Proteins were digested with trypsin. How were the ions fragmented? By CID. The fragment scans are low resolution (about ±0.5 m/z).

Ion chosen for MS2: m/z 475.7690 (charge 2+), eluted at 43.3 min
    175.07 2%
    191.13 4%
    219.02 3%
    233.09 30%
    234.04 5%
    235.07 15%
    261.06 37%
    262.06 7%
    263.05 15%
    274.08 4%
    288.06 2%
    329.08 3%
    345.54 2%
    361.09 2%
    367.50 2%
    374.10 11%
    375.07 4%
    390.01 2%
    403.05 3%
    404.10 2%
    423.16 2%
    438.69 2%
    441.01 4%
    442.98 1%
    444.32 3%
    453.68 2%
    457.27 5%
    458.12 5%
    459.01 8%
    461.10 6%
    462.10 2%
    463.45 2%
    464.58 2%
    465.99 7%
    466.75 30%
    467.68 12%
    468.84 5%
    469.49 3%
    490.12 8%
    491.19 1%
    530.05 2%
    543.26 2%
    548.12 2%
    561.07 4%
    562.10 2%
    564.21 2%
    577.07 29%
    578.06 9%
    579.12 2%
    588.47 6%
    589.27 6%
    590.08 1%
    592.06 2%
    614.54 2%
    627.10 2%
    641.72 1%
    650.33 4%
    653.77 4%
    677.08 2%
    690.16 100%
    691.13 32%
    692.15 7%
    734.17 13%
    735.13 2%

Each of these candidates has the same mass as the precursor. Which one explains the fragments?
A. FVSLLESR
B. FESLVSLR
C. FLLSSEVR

Answer C: FLLSSEVR. Number of matched b and y ions: 2 for A, 3 for B and 12 for C.

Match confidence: 0.90
Other contenders: FLSLSDLR	0.05
What each peak is for the leading candidate:
y1+	175.07
a2+	233.09
b2+	261.06
y2+	274.08
y6++	345.54
b3+	374.10
b3+ 13C	375.07
y3+	403.05
b4+	461.10
precursor-H2O++	466.75
y4+	490.12
y4+ 13C	491.19
y5+	577.07
y5+ 13C	578.06
y6+	690.16
y6+ 13C	691.13